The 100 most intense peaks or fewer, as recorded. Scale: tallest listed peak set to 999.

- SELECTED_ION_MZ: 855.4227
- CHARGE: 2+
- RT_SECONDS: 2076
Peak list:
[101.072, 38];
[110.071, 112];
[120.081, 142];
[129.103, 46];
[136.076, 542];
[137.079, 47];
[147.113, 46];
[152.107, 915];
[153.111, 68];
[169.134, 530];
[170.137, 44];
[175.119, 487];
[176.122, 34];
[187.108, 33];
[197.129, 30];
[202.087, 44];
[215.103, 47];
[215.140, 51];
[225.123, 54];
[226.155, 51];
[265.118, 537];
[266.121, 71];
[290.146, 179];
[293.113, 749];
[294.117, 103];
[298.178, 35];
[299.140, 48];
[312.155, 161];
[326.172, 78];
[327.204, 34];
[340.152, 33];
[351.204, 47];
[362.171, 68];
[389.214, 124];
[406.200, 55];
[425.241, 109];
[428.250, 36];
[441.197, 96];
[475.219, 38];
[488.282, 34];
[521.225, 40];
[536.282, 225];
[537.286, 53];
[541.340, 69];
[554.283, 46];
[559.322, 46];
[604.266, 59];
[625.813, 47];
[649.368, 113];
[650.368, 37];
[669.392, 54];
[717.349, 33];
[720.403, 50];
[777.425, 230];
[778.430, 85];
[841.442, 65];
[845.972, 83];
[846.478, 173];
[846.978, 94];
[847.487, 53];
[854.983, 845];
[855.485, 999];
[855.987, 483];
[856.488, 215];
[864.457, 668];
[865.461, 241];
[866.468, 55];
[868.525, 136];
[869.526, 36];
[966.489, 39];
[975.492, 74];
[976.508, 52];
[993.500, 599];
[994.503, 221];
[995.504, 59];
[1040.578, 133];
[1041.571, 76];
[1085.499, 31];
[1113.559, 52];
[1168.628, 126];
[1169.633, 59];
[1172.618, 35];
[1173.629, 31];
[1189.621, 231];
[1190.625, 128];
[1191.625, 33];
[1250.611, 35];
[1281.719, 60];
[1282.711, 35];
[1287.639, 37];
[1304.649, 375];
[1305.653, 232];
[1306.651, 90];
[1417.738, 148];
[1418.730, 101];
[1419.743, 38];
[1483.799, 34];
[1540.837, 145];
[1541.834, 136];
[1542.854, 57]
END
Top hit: YEIDK(cr)ESGALFVDR
ID confidence: 0.99
Modifications: crotonylation on K5; Calculated monoisotopic mass: 1708.8308 Da; Matched intensity: 53%; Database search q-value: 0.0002; Protein match: Inorganic pyrophosphatase (ppa, P0A7B0); Protein positions: 31-44; Measured neutral mass: 1708.831 Da
Peak labels:
- 175.119: y1
- 290.146: y2
- 389.214: y3
- 536.282: y4
- 649.368: y5
- 720.403: y6
- 777.425: y7
- 864.457: y8
- 993.500: y9
- 1189.621: y10
- 1304.649: y11
- 1417.738: y12
- 293.113: b2
- 406.200: b3
- 521.225: b4
- 717.349: b5
- 975.492: y9-H2O
- 265.118: a2
- 187.108: int(VD-CO)
- 215.103: int(VD)
- 298.178: int(K(cr)E-CO)
- 312.155: int(DK(cr))
- 326.172: int(K(cr)E)
- 362.171: int(FVD)
- 425.241: int(IDK(cr))
- 441.197: int(DK(cr)E)
- 554.283: int(EIDK(cr))
- 120.081: immonium F
- 136.076: immonium Y
- 137.079: immonium Y 13C
- 176.122: y1 13C
- 266.121: a2 13C
- 294.117: b2 13C
- 537.286: y4 13C
- 650.368: y5 13C
- 778.430: y7 13C
- 865.461: y8 13C
- 866.468: y8 13C2
- 994.503: y9 13C
- 995.504: y9 13C2
- 1190.625: y10 13C
- 1191.625: y10 13C2
- 1305.653: y11 13C
- 1306.651: y11 13C2
- 1418.730: y12 13C
- 1419.743: y12 13C2

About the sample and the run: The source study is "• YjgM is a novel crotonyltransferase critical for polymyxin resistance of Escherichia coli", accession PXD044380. Derived from Escherichia coli. Sample details: material: whole-cell protein; genotype: wild type; extract: crotonyl-lysine peptide enrichment. Digestion enzyme: trypsin. Peptides were fragmented with HCD and the spectra were recorded on Q Exactive.